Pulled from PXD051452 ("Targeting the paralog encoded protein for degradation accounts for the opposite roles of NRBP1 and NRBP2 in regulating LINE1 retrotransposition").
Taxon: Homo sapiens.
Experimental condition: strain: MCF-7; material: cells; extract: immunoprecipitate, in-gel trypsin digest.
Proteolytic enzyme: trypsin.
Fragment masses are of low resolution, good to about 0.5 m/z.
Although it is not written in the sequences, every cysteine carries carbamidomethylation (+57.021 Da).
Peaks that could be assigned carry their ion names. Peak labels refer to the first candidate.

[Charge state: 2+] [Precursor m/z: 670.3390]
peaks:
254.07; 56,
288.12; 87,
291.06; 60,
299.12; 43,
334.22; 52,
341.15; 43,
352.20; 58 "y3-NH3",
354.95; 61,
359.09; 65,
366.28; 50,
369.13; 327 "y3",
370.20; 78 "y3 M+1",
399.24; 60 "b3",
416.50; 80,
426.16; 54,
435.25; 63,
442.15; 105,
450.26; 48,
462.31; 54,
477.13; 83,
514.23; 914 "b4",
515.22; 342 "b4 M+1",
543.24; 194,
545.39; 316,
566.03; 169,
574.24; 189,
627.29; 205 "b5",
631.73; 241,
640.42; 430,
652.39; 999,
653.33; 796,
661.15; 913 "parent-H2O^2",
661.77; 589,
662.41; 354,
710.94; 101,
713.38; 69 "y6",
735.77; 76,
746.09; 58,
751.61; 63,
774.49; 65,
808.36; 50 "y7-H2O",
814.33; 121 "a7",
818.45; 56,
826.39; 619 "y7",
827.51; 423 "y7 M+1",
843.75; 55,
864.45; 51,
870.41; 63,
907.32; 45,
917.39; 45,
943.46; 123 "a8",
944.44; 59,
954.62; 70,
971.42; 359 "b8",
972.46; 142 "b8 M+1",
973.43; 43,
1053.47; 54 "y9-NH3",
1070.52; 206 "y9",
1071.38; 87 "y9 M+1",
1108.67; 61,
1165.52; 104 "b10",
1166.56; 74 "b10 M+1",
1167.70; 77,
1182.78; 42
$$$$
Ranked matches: {"LREDLQSEHGR": "99%"}
Molecular formula: C54H90N20O20 | Precursor mass error: -0.4 ppm | Matched intensity: 46% | Protein match: Pericentrin (PCNT, O95613) | Taxon: Homo sapiens | Measured neutral mass: 1338.663 Da | Order taken from the database: L1-R2, Q6-E8, H9-G10